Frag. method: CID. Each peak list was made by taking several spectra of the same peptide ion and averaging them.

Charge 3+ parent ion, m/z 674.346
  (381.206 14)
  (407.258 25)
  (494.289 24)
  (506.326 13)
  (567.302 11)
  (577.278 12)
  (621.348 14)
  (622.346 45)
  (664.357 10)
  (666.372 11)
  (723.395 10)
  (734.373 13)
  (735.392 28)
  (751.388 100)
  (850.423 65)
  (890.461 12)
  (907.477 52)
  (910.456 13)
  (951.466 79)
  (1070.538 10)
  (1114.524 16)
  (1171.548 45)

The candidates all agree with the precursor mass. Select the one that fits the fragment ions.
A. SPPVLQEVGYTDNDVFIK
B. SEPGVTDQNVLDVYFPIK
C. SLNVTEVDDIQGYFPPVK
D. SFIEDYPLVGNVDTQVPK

Option: A; peptide: SPPVLQEVGYTDNDVFIK. b and y ions with a match: 14 for A, 0 for B, 0 for C and 0 for D.

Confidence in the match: 0.99
Matched peaks:
b4	381.206
y3	407.258
b5	494.289
y4	506.326
internal PVLQE	567.302
y10-H2O^2	577.278
y5	621.348
b6	622.346
internal PPVLQE	664.357
internal PVLQEV	666.372
a7	723.395
y6	735.392
b7	751.388
y7	850.423
b9-NH3	890.461
b9	907.477
y16-NH3^2	910.456
y8	951.466
b10	1070.538
y9	1114.524
y10	1171.548